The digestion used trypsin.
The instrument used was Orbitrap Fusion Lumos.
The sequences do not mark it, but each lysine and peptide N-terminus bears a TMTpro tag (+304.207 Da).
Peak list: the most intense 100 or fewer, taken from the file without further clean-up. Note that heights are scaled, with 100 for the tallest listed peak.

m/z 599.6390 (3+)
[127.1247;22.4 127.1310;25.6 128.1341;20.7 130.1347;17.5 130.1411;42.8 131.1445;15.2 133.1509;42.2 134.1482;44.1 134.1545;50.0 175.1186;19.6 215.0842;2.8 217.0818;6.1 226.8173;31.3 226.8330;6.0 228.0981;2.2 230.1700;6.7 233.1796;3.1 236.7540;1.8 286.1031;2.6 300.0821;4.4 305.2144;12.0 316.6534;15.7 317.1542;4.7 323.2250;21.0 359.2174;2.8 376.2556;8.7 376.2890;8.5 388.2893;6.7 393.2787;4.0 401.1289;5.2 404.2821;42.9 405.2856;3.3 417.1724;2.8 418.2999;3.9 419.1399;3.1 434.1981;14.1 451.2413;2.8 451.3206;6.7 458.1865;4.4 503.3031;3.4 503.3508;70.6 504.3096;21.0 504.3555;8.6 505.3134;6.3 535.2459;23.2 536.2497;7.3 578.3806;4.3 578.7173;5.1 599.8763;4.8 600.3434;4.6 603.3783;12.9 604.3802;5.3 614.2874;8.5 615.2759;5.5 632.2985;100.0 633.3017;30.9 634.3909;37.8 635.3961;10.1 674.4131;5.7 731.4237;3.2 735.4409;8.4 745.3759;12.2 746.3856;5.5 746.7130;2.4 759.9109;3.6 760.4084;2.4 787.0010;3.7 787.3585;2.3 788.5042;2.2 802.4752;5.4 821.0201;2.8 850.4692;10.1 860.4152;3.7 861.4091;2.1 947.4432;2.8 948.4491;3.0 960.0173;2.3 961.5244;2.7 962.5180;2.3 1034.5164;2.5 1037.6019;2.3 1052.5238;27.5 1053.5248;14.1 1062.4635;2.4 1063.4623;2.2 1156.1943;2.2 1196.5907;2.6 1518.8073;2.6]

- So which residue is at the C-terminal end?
  R (arginine).

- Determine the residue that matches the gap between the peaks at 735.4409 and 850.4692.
  The interval measures 115.0283 and matches aspartate (D), residue mass 115.0269.

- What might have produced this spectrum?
  1. VVMTDSDLPTGSDR [99%]

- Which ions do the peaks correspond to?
  175.12: y1; 434.20: y4; 535.25: y5; 632.30: y6; 316.65: y6^2; 745.38: y7; 860.42: y8; 947.44: y9; 1062.46: y10; 404.28: b1; 503.35: b2; 634.39: b3; 735.44: b4; 850.47: b5; 1052.52: b7; 417.17: y4-17; 614.29: y6-18; 615.28: y6-17; 1034.52: b7-18; 376.29: a1; 217.08: internal TD; 419.14: internal TDSD; 458.19: internal PTGSD; 305.21: intact tag; 127.12: reporter ion; 127.13: reporter ion; 128.13: reporter ion; 130.13: reporter ion; 130.14: reporter ion; 131.14: reporter ion; 133.15: reporter ion; 134.15: reporter ion; 134.15: reporter ion; 317.15: y6^2 13C; 405.29: b1 13C; 504.36: b2 13C; 536.25: y5 13C; 633.30: y6 13C; 635.40: b3 13C; 746.39: y7 13C; 948.45: y9 13C; 1053.52: b7 13C; 1063.46: y10 13C

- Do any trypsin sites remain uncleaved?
  None present.

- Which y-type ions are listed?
  y1, y4, y5, y6, y7, y8, y9 and y10.